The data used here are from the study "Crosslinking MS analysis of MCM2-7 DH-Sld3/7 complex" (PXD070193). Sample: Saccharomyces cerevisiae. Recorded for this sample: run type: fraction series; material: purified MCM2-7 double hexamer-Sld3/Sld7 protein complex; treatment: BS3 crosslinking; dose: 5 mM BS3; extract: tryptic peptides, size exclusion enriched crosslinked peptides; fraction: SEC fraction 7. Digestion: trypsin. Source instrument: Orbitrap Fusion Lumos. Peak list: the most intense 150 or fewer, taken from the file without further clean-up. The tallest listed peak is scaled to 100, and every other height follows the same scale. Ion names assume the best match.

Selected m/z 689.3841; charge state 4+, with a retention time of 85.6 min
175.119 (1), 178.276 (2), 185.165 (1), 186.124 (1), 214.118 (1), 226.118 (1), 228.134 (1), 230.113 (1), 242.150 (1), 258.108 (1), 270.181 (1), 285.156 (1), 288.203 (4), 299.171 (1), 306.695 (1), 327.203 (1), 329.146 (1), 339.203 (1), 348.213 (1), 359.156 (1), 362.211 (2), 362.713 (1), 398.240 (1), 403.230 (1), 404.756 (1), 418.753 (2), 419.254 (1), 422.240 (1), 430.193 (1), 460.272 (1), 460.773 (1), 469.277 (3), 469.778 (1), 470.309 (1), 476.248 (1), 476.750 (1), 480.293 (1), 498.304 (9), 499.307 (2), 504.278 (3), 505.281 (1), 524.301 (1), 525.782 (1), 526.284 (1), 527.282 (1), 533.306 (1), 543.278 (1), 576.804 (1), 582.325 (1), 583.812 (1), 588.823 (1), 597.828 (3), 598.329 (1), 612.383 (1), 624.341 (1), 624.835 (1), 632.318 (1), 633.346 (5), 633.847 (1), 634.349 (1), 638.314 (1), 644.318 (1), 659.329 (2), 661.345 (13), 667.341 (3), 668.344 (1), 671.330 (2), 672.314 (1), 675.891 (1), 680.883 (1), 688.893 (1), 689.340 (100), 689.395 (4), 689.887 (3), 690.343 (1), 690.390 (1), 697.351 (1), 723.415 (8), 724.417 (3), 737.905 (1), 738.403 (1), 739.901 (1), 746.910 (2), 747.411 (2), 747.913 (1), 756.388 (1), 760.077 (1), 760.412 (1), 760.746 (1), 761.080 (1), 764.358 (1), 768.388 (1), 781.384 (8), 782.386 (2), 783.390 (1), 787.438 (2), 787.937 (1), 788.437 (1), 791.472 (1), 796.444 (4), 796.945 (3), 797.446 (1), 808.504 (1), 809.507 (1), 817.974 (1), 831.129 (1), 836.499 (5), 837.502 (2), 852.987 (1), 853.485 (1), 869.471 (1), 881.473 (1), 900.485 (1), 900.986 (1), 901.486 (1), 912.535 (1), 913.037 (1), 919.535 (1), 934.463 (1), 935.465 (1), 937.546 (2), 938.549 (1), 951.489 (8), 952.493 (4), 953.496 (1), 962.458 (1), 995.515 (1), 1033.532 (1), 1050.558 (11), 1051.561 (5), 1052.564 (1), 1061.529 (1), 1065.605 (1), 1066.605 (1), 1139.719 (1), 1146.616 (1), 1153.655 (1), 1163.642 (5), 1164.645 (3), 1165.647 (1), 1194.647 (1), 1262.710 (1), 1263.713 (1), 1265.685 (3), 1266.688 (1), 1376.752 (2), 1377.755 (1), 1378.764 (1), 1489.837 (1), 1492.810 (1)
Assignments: y1 (175.119), NV-28 internal (186.124), NV internal (214.118), PQ internal (226.118), IN internal (228.134), TQ internal (230.113), QL internal (242.150), QE internal (258.108), VK[Acetyl] internal (270.181), K[Acetyl]N internal (285.156), y2 (288.203), AIN internal (299.171), INV internal (327.203), QEA internal (329.146), IPQ internal (339.203), TQE internal (359.156), b6^2+ (362.211), b6^2+ M+1 (362.713), AINV internal (398.240), y3 (403.230), b7^2+ (418.753), b7^2+ M+1 (419.254), TQEA internal (430.193), b8-18^2+ (460.272), b8-18^2+ M+1 (460.773), b8^2+ (469.277), b8^2+ M+1 (469.778), a4 (470.309), y7^2+ (476.248), y7^2+ M+1 (476.750), b4-18 (480.293), b4 (498.304), b4 M+1 (499.307), y4 (504.278), y4 M+1 (505.281), b9-18^2+ (524.301), y8^2+ (525.782), y8^2+ M+1 (526.284), b9^2+ (533.306), y9^2+ (582.325), b10-18^2+ (588.823), b10^2+ (597.828), b10^2+ M+1 (598.329), b11-18^2+ (624.341), b11^2+ (633.346), b11^2+ M+1 (633.847), b11^2+ M+2 (634.349), y5 (667.341), y5 M+1 (668.344), b12-18^2+ (680.883), PQLTQE internal (697.351), b6 (723.415), b6 M+1 (724.417), b13-18^2+ (737.905), b13-18^2+ M+1 (738.403), b13^2+ (746.910), b13^2+ M+1 (747.411), b13^2+ M+2 (747.913), y6-17 (764.358), y6 (781.384), y6 M+1 (782.386), y6 M+2 (783.390), b14-18^2+ (787.438), b14-18^2+ M+1 (787.937), b14-18^2+ M+2 (788.437), b14^2+ (796.444), b14^2+ M+1 (796.945), b14^2+ M+2 (797.446), a7 (808.504), a7 M+1 (809.507), b7 (836.499), b7 M+1 (837.502), b15^2+ (852.987), b15^2+ M+1 (853.485), y15-18^2+ (900.485), y15-18^2+ M+1 (900.986), y15-18^2+ M+2 (901.486), b8-18 (919.535), y7-17 (934.463), y7-17 M+1 (935.465), b8 (937.546), b8 M+1 (938.549), y7 (951.489), y7 M+1 (952.493), y7 M+2 (953.496), y8-17 (1033.532), y8 (1050.558), y8 M+1 (1051.561), y8 M+2 (1052.564), b9 (1065.605), b9 M+1 (1066.605), y9-17 (1146.616), y9 (1163.642), y9 M+1 (1164.645), y9 M+2 (1165.647), b10 (1194.647), y10 (1262.710), y10 M+1 (1263.713), b11 (1265.685), b11 M+1 (1266.688), y11 (1376.752), parent^2+ (1377.755), y12 (1489.837), b13 (1492.810)
Assignment: ERVIPQLTQEAINVIVK[Acetyl]NYTDLR
Reliability: very likely
Next best: none found
PTMs: acetylation on K17 | Precursor mass error: -0.1 ppm | Share of listed intensity explained: 54% | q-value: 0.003 | From protein: DNA replication licensing factor MCM3 (MCM3, P24279) | Species: Saccharomyces cerevisiae | Precursor neutral mass: 2753.507 Da